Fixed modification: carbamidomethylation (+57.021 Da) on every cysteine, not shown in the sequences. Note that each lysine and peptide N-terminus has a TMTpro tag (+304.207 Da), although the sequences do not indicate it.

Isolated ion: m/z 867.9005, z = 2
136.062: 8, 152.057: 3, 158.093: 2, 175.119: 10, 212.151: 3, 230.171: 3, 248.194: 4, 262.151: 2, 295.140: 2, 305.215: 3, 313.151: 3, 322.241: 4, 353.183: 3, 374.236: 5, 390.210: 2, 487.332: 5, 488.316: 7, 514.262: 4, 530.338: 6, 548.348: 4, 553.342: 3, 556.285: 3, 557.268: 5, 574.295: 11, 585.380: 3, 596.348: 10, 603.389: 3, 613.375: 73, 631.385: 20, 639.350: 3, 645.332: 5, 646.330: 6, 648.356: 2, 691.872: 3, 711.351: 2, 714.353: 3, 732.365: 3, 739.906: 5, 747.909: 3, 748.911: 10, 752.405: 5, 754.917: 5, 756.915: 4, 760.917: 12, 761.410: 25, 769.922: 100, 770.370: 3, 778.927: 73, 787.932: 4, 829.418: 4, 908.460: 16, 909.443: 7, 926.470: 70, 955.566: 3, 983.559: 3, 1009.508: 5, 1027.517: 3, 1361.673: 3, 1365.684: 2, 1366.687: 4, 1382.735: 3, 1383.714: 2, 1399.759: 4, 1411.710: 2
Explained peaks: 175.119 -> y1, 262.151 -> y2, 390.210 -> y3, 574.295 -> y5, 645.332 -> y6, 732.365 -> y7, 829.418 -> y8, 926.470 -> y9, 158.093 -> y1-NH3, 556.285 -> y5-H2O, 557.268 -> y5-NH3, 714.353 -> y7-H2O, 908.460 -> y9-H2O, 909.443 -> y9-NH3, 1009.508 -> y10-H3PO4, 530.338 -> b2-H3PO4, 711.351 -> b3-H3PO4, 295.140 -> internal PSQ-H2O, 313.151 -> internal PSQ, 353.183 -> internal PPSA, 305.215 -> intact tag
Assignment: S[Phospho]RT[Phospho]PPSAPSQSR - 0.99
Formula: C59[13C]7H114N20[15N]2O28P2
Theoretical neutral mass: 1733.7824 Da
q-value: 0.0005
Measured neutral mass: 1733.786 Da
Order not fixed by the main ion series: S1-T3, P8-S9

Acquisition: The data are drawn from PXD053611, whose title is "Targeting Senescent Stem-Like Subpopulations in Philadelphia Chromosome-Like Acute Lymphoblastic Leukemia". The sample is from Mus musculus. Experimental condition: run type: fraction series; material: leukemia cells from xenograft; health: CRLF2-rearranged Ph-like B-cell acute lymphoblastic leukemia; treatment: ruxolitinib in vivo; extract: TiO2 phosphopeptide enrichment; mixed channels: ruxolitinib 0, 3, 7, 28, 56 days in two xenograft models; fraction: 8. Cleavage enzyme: trypsin. MS2 spectra: HCD, acquired on Q Exactive HF.